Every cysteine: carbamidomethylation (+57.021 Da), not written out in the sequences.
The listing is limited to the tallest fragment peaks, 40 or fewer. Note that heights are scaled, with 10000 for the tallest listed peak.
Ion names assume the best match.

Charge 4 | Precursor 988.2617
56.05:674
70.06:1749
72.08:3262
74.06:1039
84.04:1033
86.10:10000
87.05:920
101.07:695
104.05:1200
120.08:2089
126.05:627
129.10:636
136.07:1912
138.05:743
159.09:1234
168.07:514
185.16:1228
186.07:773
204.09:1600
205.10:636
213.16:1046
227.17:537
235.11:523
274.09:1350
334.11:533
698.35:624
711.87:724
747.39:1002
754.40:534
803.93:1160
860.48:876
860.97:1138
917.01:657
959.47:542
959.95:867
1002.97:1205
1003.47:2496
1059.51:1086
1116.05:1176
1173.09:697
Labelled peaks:
86.10 → imm(L/I)
72.08 → imm(V)
1003.47 → y17^2 isotope
120.08 → imm(F)
70.06 → imm(P)
159.09 → imm(W)
185.16 → a2
1002.97 → y17^2
104.05 → imm(M)
1116.05 → y19^2
803.93 → b15^2
1059.51 → y18^2
213.16 → b2
74.06 → imm(T)
84.04 → imm(E-H2O)
747.39 → b14^2
860.48 → b16^2
711.87 → b13^2
101.07 → imm(Q)
917.01 → b17^2
205.10 → y1
959.47 → y16^2
Peptide: VLVETVHPSMLTDALLLLSCLSQLAHDDGKPMFIW, strong, 90%
Mods: only the fixed ones
Theoretical neutral mass: 3949.0192 Da
Mass error: -0.4 ppm
Intensity explained: 70%
Cleavages seen: 9 of 34
Species: Equus caballus

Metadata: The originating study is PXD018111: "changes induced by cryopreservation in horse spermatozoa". The sample was prepared from Equus caballus. Experimental condition: material: spermatozoa; method: UHPLC-Q-TOF MS/MS, positive mode. Protease: trypsin. The peptide ions were fragmented by CID.